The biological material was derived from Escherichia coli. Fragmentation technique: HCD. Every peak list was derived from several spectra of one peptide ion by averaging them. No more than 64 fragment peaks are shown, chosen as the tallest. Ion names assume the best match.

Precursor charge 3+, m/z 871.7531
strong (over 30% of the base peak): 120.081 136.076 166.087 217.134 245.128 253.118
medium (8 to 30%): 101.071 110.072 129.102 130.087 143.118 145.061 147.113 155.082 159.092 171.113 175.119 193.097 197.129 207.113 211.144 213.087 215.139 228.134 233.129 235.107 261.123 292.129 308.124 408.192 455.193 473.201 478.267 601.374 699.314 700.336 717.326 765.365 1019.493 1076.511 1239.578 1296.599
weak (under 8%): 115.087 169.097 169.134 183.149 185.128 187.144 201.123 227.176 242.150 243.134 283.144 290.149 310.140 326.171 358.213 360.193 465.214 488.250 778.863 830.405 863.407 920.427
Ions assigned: imm(F) (120.081); imm(Y) (136.076); y1 (166.087); int(PF) (245.128); int(PF-CO) (217.134); y2 (253.118); y6 (717.326); int(PY-CO) (233.129); int(LG-CO) (143.118); int(LG) (171.113); b12 (1239.578); y2-H2O (235.107); int(PFY) (408.192); b13 (1296.599); imm(H) (110.072); b3 (292.129); int(PY) (261.123); int(TL-H2O) (197.129); int(TL) (215.139); b10 (1019.493); imm(Q) (101.071); int(GP) (155.082); int(VQ) (228.134); int(YGS) (308.124); int(GS) (145.061); b7 (700.336); y6-H2O (699.314); int(LP) (211.144); y4-H2O (455.193); b11 (1076.511); y4 (473.201); int(PFYG) (465.214); int(TL-CO) (187.144); y3 (310.140); int(QL) (242.150); b5-H2O (488.250); b8 (863.407); b9 (920.427); b15^2 (778.863); int(PYV) (360.193); int(LP-CO) (183.149); int(LPF) (358.213); y7 (830.405)
Hits:
1. FGSTLGHYGVGYGPYVQLPFYGSF	99%
Modified residues: none
Cleavages seen: 15 of 23
Source protein: Intermembrane phospholipid transport system lipoprotein MlaA (mlaA, P76506)
Protein positions: 133-156
Taxon: Escherichia coli
Order not shown by the fragments: F1-S3, T4-H7, P14-Y15, V16-Q17, P19-F20